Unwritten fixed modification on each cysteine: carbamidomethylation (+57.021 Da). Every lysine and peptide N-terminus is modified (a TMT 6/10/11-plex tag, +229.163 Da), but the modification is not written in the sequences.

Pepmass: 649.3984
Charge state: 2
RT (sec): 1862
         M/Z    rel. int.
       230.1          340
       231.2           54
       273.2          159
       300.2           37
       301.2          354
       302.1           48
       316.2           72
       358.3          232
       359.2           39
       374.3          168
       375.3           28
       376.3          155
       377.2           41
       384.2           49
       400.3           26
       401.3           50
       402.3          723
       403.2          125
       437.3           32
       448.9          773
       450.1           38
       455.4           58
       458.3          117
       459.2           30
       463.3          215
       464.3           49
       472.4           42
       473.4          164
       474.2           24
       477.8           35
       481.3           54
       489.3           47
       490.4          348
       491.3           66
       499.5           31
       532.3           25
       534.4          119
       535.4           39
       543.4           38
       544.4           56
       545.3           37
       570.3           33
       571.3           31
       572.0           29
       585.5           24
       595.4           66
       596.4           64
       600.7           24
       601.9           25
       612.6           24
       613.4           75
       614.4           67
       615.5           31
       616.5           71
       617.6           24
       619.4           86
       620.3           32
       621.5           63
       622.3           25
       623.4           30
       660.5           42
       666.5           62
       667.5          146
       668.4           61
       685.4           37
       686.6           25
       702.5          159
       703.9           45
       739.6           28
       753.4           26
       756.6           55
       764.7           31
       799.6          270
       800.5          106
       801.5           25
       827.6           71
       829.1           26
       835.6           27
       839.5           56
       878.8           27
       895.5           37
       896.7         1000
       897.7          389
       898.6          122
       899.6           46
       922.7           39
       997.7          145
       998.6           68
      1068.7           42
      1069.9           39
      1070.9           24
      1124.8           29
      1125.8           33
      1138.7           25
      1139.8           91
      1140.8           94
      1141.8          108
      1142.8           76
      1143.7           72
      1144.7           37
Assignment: ATPPAPASK - near certain
Chemical formula: C53[13C]8H102N12[15N]2O16; Matched intensity: 63%; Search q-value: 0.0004; From protein: Small ribosomal subunit protein mS33 (PCAL00307_LOCUS20731, A0A7S4EDG7); Species: Pelagomonas calceolata; Measured neutral mass: 1296.782 Da
Labelled peaks: {"376.3": "y1", "463.3": "y2", "534.4": "y3", "702.5": "y5", "799.6": "y6", "896.7": "y7", "448.9": "y7^2", "997.7": "y8", "301.2": "b1", "402.3": "b2", "667.5": "b5", "764.7": "b6", "835.6": "b7", "922.7": "b8", "358.3": "y1-H2O", "613.4": "y4-H2O", "490.4": "y8-H2O^2", "384.2": "b2-H2O", "481.3": "b3-H2O", "273.2": "a1", "374.3": "a2", "359.2": "y1-H2O M+1", "377.2": "y1 M+1", "403.2": "b2 M+1", "464.3": "y2 M+1", "535.4": "y3 M+1", "668.4": "b5 M+1", "800.5": "y6 M+1", "897.7": "y7 M+1", "998.6": "y8 M+1"}

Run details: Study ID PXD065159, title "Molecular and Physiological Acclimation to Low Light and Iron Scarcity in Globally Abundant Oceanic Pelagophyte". The sample analysed here came from Pelagomonas calceolata. Recorded for this sample: strain: CCMP1756; material: cells; medium: Aquil synthetic seawater; mixed conditions: iron replete, deplete and resupply at high and low light, day and night, plus pooled reference; fraction: 9. The peptides come from proteins digested with trypsin. Fragment spectra were generated by CID and measured on LTQ Orbitrap Velos. Fragments were measured at unit resolution, so match them within 0.5 m/z.